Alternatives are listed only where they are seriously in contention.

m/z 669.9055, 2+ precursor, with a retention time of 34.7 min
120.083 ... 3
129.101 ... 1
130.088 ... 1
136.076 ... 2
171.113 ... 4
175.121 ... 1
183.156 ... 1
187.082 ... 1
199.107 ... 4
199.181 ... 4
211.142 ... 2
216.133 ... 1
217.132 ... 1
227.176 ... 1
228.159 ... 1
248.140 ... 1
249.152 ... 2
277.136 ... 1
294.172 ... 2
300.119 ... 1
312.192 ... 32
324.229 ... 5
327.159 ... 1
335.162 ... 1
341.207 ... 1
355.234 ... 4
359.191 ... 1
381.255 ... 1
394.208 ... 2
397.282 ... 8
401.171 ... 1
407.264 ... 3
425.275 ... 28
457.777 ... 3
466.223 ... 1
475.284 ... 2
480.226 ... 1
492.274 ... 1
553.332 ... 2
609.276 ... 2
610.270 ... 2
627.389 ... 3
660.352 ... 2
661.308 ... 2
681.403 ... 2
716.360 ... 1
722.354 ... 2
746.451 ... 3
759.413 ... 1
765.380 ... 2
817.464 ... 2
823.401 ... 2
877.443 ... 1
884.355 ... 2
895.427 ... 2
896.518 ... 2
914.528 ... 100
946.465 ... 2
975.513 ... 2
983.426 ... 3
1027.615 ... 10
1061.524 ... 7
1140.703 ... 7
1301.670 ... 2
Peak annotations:
475.284: y4
746.451: y7
817.464: y8
914.528: y9
457.777: y9++
1027.615: y10
1140.703: y11
199.107: b2
312.192: b3
425.275: b4
129.101: y1-H2O
130.088: y1-NH3
216.133: y2-H2O
896.518: y9-H2O
407.264: b4-H2O
171.113: a2
397.282: a4
199.181: int(II-CO)
211.142: int(PI)
227.176: int(II)
324.229: int(PII)
355.234: int(LLQ)
553.332: int(PASALL)
Candidates:
* TPIIPASALLQSK (0.99)
Calculated mass: 1337.7919 Da | Precursor mass error: +3.4 ppm | Explained intensity: 75% | Bonds covered: 6 of 12 | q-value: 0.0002 | Source protein: Protein SIEVE ELEMENT OCCLUSION B-like (E5676_scaffold216G001780, A0A5A7UNM6) | Protein positions: 7-19

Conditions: The sample comes from Cucumis melo var. momordica. Experimental condition: material: phloem sap extracellular vesicles. Digestion of the proteins employed trypsin. Instrument of acquisition: TripleTOF 5600.